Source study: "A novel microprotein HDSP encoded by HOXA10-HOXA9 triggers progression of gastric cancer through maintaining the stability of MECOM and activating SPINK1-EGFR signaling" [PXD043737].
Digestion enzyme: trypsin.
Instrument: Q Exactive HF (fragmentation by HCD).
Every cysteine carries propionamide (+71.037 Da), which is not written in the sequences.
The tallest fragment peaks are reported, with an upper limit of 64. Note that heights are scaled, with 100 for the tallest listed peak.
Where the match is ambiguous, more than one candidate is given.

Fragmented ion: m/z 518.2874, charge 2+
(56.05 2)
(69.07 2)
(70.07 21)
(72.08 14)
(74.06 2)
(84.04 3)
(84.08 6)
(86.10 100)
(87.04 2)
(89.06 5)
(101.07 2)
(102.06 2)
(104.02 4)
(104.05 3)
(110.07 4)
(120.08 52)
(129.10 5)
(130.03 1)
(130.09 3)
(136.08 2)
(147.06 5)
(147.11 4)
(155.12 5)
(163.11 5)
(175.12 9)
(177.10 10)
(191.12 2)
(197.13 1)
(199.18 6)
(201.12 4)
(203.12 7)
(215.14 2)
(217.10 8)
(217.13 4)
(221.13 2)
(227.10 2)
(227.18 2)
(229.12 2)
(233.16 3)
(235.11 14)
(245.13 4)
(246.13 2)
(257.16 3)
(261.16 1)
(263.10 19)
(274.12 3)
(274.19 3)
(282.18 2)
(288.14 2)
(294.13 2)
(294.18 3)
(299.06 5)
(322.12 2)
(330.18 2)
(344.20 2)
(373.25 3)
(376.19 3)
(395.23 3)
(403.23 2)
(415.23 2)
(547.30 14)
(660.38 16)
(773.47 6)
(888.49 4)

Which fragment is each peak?
y1 at 175.12, y2 at 274.19, y3 at 373.25, y4 at 547.30, y5 at 660.38, y6 at 773.47, y7 at 888.49, b2 at 263.10, b3 at 376.19, y2-NH3 at 257.16, a2 at 235.11, int(IL-CO) at 199.18, int(DI-CO) at 201.12, int(IL) at 227.18, int(DI) at 229.12, int(CV-CO) at 246.13, int(CV) at 274.12, int(LC) at 288.14, imm V at 72.08, imm L/I at 86.10, imm F at 120.08

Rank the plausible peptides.
FDILCVVR [secure]

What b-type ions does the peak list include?
b2 and b3.

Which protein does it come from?
DNA replication licensing factor MCM2 (MCM2, P49736), residues 657 to 664.